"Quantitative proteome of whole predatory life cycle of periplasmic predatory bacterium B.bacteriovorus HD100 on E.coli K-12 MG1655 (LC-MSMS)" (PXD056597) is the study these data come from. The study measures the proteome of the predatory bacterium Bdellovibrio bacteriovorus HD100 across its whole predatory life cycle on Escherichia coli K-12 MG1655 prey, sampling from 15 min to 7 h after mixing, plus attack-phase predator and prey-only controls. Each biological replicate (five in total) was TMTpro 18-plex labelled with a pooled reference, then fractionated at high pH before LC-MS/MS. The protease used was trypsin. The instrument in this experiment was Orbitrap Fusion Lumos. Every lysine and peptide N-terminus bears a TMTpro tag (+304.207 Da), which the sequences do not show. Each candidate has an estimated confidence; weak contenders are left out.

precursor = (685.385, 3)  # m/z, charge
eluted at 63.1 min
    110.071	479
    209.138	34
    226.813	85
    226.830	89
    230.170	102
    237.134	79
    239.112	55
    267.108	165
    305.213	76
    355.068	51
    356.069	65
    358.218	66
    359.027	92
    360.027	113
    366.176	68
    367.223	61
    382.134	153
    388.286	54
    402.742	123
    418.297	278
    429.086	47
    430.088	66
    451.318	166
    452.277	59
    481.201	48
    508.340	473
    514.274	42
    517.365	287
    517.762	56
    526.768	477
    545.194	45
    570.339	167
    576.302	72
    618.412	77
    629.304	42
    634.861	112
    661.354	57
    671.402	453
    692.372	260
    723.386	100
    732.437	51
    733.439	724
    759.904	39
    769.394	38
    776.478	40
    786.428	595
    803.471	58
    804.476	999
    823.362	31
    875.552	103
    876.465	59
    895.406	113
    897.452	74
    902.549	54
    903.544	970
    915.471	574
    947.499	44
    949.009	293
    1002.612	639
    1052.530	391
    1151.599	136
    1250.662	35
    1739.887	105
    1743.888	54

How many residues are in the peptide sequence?
13 amino acid residues.

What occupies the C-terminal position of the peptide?
That is lysine (K).

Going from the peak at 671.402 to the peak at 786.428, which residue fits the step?
The residue matching the gap of 115.026 is aspartate (D), residue mass 115.027.

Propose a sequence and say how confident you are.
  LVTDAVVHEDYGK (99%)

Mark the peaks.
451.318 -> y1; 508.340 -> y2; 671.402 -> y3; 786.428 -> y4; 915.471 -> y5; 1052.530 -> y6; 526.768 -> y6++; 1151.599 -> y7; 576.302 -> y7++; 1250.662 -> y8; 661.354 -> y9++; 769.394 -> y11++; 418.297 -> b1; 517.365 -> b2; 618.412 -> b3; 733.439 -> b4; 804.476 -> b5; 903.544 -> b6; 1002.612 -> b7; 570.339 -> b8++; 634.861 -> b9++; 692.372 -> b10++; 897.452 -> y5-H2O; 517.762 -> y6-H2O++; 776.478 -> a5; 875.552 -> a6; 209.138 -> int(VH-CO); 237.134 -> int(VH); 239.112 -> int(HE-CO); 267.108 -> int(HE); 366.176 -> int(VHE); 382.134 -> int(HED); 481.201 -> int(VHED); 545.194 -> int(HEDY); 110.071 -> Imm-H; 305.213 -> intact tag

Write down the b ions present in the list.
b1, b2, b3, b4, b5, b6, b7, b8, b9 and b10.

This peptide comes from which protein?
trypsin (Bd0035, Q6MRP0), residues 120 to 132.

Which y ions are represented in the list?
y1, y2, y3, y4, y5, y6, y7, y8, y9 and y11.

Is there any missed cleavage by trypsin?
No site was missed.